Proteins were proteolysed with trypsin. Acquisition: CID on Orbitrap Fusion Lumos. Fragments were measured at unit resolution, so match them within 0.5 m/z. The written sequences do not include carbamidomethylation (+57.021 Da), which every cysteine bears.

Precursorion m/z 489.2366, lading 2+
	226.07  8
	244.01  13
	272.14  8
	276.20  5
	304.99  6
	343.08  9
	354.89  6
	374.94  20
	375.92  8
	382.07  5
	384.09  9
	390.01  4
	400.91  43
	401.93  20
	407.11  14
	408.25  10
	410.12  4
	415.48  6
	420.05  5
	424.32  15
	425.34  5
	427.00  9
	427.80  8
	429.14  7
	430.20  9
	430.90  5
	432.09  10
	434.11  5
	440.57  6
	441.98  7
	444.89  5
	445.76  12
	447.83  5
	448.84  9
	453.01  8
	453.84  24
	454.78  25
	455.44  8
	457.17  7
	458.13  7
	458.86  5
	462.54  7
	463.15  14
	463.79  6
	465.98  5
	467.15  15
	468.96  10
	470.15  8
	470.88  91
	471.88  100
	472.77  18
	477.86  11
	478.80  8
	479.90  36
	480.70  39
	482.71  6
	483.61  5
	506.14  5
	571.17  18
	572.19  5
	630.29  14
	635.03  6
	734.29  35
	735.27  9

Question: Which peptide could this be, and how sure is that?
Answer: NEYVEAPR (high)

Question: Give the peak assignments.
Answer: y2 = 272.14, y3 = 343.08, y5 = 571.17, y6 = 734.29, b2 = 244.01, b3 = 407.11, b4 = 506.14, b2-H2O = 226.07, b3-NH3 = 390.01, precursor-H2O++ = 479.90, y5 iso1 = 572.19, y6 iso1 = 735.27